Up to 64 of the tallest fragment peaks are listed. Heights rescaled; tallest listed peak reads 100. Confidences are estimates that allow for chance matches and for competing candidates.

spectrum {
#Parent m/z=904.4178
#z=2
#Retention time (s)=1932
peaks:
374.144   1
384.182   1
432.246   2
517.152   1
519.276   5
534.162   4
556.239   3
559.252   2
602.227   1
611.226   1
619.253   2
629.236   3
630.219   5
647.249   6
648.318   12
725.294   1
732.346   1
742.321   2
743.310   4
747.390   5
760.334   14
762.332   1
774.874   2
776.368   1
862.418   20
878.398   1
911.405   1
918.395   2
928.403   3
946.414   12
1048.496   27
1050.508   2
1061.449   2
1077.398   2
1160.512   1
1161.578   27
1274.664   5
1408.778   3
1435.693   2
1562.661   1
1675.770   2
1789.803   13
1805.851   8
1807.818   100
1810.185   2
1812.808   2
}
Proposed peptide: GDSNC[+57.0215]ILWDVESGEVK, probability 0.99
Modified residues: carbamidomethylation on C5; Calculated mass: 1806.8094 Da; Intensity explained: 83%; Neutral mass: 1806.821 Da
Ions assigned:
432.246 y4
519.276 y5
534.162 b5
619.253 a6
629.236 b6-18
630.219 b6-17
647.249 b6
648.318 y6
742.321 b7-18
743.310 b7-17
747.390 y7
760.334 b7
774.874 y13(2+)
862.418 y8
928.403 b8-18
946.414 b8
1048.496 y9
1061.449 b9
1160.512 b10
1161.578 y10
1274.664 y11
1562.661 b14
1807.818 precursor

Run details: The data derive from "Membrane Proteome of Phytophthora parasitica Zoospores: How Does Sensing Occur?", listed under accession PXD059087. The sample material stems from Phytophthora nicotianae. Recorded for this sample: material: zoospore flagella membrane fraction; time: zoospore stage; medium: V8 liquid medium, then 2% water agar for 7 days, zoospores released in water; extract: membrane-enriched (Mem-PER), SDS-PAGE gel band in-gel tryptic digest. For digestion, trypsin was used. Which instrument? timsTOF Pro.